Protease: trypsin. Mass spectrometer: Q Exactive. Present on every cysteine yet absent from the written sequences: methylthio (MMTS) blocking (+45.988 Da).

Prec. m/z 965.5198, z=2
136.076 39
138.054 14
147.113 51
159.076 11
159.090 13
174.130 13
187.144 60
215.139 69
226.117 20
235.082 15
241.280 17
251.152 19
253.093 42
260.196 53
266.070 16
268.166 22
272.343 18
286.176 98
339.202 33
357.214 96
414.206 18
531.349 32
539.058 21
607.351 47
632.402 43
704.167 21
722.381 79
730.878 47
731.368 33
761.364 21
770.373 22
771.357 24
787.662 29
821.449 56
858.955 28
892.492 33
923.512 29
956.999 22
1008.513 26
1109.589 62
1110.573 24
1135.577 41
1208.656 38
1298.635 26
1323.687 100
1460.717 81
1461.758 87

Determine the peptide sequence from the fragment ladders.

For precursor m/z 965.5198 and charge 2+: neutral mass 1929.025 Da.

Reading from the C-terminal end, the y series starts at water plus a proton (19.018):
y1 147.113: +128.095 = K
y2 260.196: +113.083 = L/I
y ion 531.349: +271.153 = a stretch of undetermined residues
y ion 632.402: +101.053 = T
y ion 923.512: +291.110 = a gap that could be Q + Y
y ion 1109.589: +186.077 = a gap that could be W, or A + D, or E + G
y ion 1208.656: +99.067 = V
y ion 1323.687: +115.031 = D
Beyond the last y ion, up to the whole peptide (MH+): 606.35 = a stretch of undetermined residues

From a start of one proton (1.007), the b ions read from the N-terminal end:
b2 215.139: +214.132 = a gap that could be L/I + T
b3 286.176: +71.037 = A
b4 357.214: +71.038 = A
b6 607.351: +250.137 = a gap that could be H + L/I
b7 722.381: +115.030 = D
b8 821.449: +99.068 = V
b9 892.492: +71.043 = A
b11 1135.577: +243.085 = a gap that could be D + Q, or E + N, or G + W
b12 1298.635: +163.058 = Y

The complement of y 923.512 lies 115.04 from b 892.492: D
The complement of y 923.512 lies 128.05 from b 1135.577: Q

So far the sequence reads [gap 214.132]AA[gap 250.137]DVADQYT[gap 271.153]LK, with masses in place of the unread parts. Any L could be I.

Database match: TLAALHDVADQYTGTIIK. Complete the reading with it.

The gap of 214.132 is TL, calculated 214.132.
The gap of 250.137 is LH, calculated 250.143.
The gap of 271.153 is GTI, calculated 271.153.
Its calculated mass is 1929.021 Da, and the precursor gives 1929.025.

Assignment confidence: 99%
Annotated peaks: 136.076 -> Y immonium, 147.113 -> y1+, 159.076 -> int TG, 187.144 -> a2+, 215.139 -> b2+, 251.152 -> int LH, 253.093 -> int HD, 260.196 -> y2+, 268.166 -> b3-H2O+, 286.176 -> b3+, 339.202 -> b4-H2O+, 357.214 -> b4+, 531.349 -> y5+, 607.351 -> b6+, 632.402 -> y6+, 722.381 -> b7+, 730.878 -> y13++, 770.373 -> b15-H2O++, 821.449 -> b8+, 892.492 -> b9+, 923.512 -> y8+, 956.999 -> precursor-NH3++, 1109.589 -> y10+, 1135.577 -> b11+, 1208.656 -> y11+, 1298.635 -> b12+, 1323.687 -> y12+, 1460.717 -> y13+